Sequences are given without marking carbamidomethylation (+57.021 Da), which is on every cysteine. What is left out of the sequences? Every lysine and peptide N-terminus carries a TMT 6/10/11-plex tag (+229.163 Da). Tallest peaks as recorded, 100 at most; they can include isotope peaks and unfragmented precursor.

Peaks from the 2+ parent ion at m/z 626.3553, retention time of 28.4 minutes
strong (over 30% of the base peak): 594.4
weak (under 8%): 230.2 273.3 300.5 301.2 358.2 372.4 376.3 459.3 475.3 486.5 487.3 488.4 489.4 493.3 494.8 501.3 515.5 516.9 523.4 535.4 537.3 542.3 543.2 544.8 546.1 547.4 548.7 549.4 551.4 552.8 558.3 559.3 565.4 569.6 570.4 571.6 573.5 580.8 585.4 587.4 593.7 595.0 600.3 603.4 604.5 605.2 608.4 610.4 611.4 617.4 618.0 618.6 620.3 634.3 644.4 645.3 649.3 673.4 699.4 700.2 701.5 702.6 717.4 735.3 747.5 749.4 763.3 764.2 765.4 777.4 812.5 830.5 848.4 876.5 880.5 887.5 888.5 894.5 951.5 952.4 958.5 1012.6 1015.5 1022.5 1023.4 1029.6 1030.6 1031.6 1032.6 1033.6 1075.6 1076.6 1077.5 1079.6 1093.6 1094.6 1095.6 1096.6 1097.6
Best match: AGEM[Oxidation]ELK
Confidence: 90%
Chemical formula: C48[13C]8H96N10[15N]2O17S
Calculated mass: 1250.6946 Da
Precursor mass error: +1.1 ppm
Matched intensity: 1%
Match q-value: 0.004
Organism: Homo sapiens
Assigned peaks:
- 487.3: b3
- 488.4: b3+i

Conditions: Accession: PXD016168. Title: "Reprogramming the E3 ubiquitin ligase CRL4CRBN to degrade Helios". Derived from Homo sapiens. Experimental condition: run type: fraction series; strain: Jurkat; material: cells; health: T-cell acute lymphoblastic leukemia cell line; time: 4 hours; tmt channels: vehicle (DMSO) x3, ALV1 1 µM, ALV2 1 µM; fraction: 7. Digestion: trypsin. Data were collected with CID fragmentation on Orbitrap Fusion Lumos. MS2 resolution: low (0.5 m/z tolerance).